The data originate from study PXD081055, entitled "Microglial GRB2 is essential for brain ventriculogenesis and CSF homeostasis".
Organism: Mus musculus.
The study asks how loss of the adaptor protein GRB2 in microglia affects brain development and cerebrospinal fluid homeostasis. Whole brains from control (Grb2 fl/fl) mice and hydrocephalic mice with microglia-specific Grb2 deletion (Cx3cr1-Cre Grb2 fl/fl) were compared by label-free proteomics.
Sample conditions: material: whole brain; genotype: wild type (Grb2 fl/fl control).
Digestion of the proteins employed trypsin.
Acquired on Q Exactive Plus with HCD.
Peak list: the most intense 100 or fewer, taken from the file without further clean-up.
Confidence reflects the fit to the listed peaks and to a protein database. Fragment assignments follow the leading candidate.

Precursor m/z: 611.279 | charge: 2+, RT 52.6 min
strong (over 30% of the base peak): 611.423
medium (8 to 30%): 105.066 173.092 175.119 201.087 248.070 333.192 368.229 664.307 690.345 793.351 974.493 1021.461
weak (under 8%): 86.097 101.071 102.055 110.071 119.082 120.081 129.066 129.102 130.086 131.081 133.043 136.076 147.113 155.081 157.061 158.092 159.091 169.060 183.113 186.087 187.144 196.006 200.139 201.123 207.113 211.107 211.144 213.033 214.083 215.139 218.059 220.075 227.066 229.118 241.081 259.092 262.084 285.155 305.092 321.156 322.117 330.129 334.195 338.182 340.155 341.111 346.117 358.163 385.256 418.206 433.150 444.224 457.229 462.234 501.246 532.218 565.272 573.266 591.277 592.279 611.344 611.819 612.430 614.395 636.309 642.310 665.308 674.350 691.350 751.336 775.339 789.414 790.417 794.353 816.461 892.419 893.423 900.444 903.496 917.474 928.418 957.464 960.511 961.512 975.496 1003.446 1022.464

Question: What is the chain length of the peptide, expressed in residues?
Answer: Its length is 10 residues.

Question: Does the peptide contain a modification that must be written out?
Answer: Yep: carbamidomethylation on C2.

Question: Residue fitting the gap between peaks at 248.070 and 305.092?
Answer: The gap is 57.022, which matches glycine (G), residue mass 57.021.

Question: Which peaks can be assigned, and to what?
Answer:
* 147.113 = y1
* 333.192 = y2
* 462.234 = y3
* 591.277 = y4
* 690.345 = y5
* 789.414 = y6
* 917.474 = y7
* 974.493 = y8
* 248.070 = b2
* 305.092 = b3
* 433.150 = b4
* 532.218 = b5
* 129.102 = y1-18
* 130.086 = y1-17
* 444.224 = y3-18
* 573.266 = y4-18
* 900.444 = y7-17
* 957.464 = y8-17
* 220.075 = a2
* 285.155 = GQV internal
* 346.117 = C[+57.0215]GQ internal
* 358.163 = VEE internal
* 457.229 = VVEE internal
* 101.071 = Imm-Q
* 102.055 = Imm-E
* 133.043 = Imm-C(cam)
* 159.091 = Imm-W
* 334.195 = y2 iso1
* 592.279 = y4 iso1
* 691.350 = y5 iso1
* 790.417 = y6 iso1
* 975.496 = y8 iso1

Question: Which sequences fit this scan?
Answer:
1. SC[+57.0215]GQVVEEWK, 90%

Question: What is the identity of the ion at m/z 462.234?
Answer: Ion: y3. m/z: 462.234. Corresponds to the last 3 residues (EWK), charge 1+.

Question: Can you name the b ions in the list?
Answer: b2, b3, b4 and b5.

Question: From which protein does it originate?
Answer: Sodium/potassium-transporting ATPase subunit beta-2 (Atp1b2, P14231), residues 9 to 18.